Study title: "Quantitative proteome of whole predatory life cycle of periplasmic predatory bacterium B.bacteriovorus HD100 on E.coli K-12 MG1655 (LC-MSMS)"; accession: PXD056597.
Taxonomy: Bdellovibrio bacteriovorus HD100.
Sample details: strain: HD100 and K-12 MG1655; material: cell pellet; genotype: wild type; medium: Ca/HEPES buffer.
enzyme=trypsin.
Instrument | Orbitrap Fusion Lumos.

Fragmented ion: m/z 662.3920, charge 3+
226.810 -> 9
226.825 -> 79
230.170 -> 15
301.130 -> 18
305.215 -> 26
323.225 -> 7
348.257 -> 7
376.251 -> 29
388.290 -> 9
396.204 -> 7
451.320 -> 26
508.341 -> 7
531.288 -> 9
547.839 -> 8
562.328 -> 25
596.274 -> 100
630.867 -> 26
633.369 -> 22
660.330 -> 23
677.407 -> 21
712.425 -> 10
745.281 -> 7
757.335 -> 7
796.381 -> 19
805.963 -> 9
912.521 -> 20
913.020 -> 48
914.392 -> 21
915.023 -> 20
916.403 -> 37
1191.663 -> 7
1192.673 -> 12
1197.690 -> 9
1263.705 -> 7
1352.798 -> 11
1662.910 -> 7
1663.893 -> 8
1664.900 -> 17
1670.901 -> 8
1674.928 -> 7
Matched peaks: 305.22 (intact tag); 348.26 (a1); 376.25 (b1); 451.32 (y1); 562.33 (b2); 633.37 (b3); 712.43 (y7++); 1352.80 (y6)
Plausible peptides: {"(tmtpro)-AWAPEENK(tmtpro)K(tmtpro)": 0.98}
Modifications: a TMTpro tag on the N-terminus, a TMTpro tag on K8 and a TMTpro tag on K9; Chemical formula: C72[13C]21H148N16[15N]6O24; Calculated monoisotopic mass: 1984.1563 Da; Backbone bonds with an ion: 4 of 8; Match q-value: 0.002; From protein: Probable hydrolytic enzyme (Bd0873, Q6MPI1); Species: Bdellovibrio bacteriovorus; Precursor neutral mass: 1984.154 Da